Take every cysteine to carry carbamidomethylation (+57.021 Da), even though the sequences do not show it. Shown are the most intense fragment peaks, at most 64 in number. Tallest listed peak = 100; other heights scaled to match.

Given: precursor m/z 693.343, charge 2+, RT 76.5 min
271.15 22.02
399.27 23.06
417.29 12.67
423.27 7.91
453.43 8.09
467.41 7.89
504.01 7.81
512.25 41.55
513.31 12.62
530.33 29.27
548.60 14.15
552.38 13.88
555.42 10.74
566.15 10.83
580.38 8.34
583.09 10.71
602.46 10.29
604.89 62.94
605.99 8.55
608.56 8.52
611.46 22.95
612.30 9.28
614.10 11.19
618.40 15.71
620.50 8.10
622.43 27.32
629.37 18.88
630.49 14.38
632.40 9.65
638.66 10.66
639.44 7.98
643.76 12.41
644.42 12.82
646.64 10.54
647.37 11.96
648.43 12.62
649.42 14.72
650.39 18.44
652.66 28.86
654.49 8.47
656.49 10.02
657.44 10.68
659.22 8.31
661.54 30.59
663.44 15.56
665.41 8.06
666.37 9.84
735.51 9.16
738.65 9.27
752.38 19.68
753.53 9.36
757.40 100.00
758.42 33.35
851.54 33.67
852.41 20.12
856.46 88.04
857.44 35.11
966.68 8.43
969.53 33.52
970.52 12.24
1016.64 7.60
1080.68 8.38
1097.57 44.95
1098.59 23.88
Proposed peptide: [Acetyl]-VM[Oxidation]QLVSDFFGGK (45%)
Assignments:
m/z 757.40: y7
m/z 856.46: y8
m/z 1097.57: y10
m/z 512.25: b4-H2O
m/z 857.44: y8 iso1
m/z 969.53: y9
m/z 758.42: y7 iso1
m/z 530.33: b4
m/z 1098.59: y10 iso1
m/z 399.27: b3-H2O
m/z 271.15: b2-H2O
m/z 629.37: b5
m/z 417.29: b3
m/z 970.52: y9 iso1
m/z 555.42: y5

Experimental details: The sample originates from Trypanosoma cruzi Dm28c. Recorded for this sample: strain: Dm28c; genotype: wild type. Digestion enzyme: trypsin. Instrument | LTQ Orbitrap XL ETD. Low-resolution MS/MS; allow 0.5 m/z on fragment masses.